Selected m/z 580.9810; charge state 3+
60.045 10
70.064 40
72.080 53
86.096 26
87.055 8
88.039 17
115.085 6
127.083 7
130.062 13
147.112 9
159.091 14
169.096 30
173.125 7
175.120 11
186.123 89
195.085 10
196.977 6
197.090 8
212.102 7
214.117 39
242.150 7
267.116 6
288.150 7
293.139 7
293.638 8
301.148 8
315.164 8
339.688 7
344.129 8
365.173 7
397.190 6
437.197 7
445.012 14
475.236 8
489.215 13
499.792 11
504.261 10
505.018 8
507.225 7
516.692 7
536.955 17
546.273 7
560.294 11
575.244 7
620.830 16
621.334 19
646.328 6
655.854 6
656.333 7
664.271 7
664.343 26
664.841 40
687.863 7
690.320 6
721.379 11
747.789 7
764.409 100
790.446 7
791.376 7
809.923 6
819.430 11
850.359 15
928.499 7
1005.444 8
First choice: NVSISGGQAHLGGQIFR, probability 90%
Modified residues: none
Calculated mass: 1739.9067 Da
Mass error: +8.3 ppm
Matched intensity: 51%
Organism: Haloferax mediterranei
Observed mass: 1739.921 Da
Peak assignments:
60.05 imm(S)
72.08 imm(V)
86.10 imm(L/I)
87.06 a1
175.12 y1
186.12 a2
197.09 b2-NH3
214.12 b2
242.15 int QI
301.15 b3
315.16 int ISGG
620.83 y12 2+
621.33 y12 2+ 13C
664.34 y13 2+
664.84 y13 2+ 13C
764.41 y15 2+
790.45 y7

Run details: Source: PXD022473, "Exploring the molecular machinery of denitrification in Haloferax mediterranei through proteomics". The sample material stems from Haloferax mediterranei ATCC 33500. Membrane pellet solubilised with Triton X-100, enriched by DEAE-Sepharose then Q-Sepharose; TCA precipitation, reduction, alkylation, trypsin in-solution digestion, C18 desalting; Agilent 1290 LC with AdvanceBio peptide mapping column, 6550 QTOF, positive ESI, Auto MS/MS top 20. Experimental condition: strain: R-4 (ATCC 33500); material: membrane fraction (detergent micelles); genotype: wild type; treatment: anaerobic with 50 mM nitrate (denitrifying); time: 6 days anaerobic incubation; medium: 20% salt water with 0.5% yeast extract; extract: Triton X-100 solubilised membrane proteins; method: reversed-phase peptide LC, positive ESI QTOF, Auto MS/MS. Proteolysis was carried out with trypsin. The method of fragmentation was CID.